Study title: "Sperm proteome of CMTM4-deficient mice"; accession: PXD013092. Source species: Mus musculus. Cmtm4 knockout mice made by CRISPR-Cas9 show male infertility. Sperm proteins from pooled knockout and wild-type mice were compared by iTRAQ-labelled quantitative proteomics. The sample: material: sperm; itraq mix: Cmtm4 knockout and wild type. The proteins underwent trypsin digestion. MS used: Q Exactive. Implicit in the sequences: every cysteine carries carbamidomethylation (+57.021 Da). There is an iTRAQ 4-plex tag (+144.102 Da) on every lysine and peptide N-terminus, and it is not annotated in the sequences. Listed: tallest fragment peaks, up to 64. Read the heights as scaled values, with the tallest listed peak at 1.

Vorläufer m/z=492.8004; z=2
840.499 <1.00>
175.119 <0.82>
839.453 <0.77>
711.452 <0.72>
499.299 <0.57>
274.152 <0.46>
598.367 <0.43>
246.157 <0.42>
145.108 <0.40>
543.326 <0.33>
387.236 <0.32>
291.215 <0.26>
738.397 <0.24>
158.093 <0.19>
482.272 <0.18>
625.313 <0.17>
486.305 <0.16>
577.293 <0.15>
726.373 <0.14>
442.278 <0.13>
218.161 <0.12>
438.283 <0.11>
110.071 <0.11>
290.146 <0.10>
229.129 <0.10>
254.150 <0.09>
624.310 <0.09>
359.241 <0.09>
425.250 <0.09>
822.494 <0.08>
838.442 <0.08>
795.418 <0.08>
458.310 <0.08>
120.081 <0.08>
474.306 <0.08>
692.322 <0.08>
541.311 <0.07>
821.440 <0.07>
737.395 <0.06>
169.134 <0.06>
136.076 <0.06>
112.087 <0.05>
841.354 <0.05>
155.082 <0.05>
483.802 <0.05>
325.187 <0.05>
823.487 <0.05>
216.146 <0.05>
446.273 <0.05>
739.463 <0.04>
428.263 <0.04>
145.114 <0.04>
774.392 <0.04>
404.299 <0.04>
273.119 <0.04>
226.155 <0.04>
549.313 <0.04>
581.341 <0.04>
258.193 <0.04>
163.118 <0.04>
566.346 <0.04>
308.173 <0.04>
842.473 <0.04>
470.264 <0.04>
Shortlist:
#1 ELVGPVAR | 0.99
Elemental formula: C41[13C]3H77N12[15N]O12
Monoisotopic mass: 983.5886 Da
Error: -2.4 ppm
Share of listed intensity explained: 54%
Cleavages seen: 6 of 7
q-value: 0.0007
Assignments: 112.087 [R-NH3 immonium] | 145.108 [whole tag] | 155.082 [int. GP] | 158.093 [y1-NH3] | 175.119 [y1] | 229.129 [y2-NH3] | 246.157 [y2] | 254.150 [int. VGP] | 274.152 [b1] | 325.187 [int. GPVA] | 359.241 [a2] | 387.236 [b2] | 425.250 [y4-NH3] | 442.278 [y4] | 458.310 [a3] | 482.272 [y5-NH3] | 486.305 [b3] | 499.299 [y5] | 543.326 [b4] | 581.341 [y6-NH3] | 598.367 [y6] | 711.452 [y7]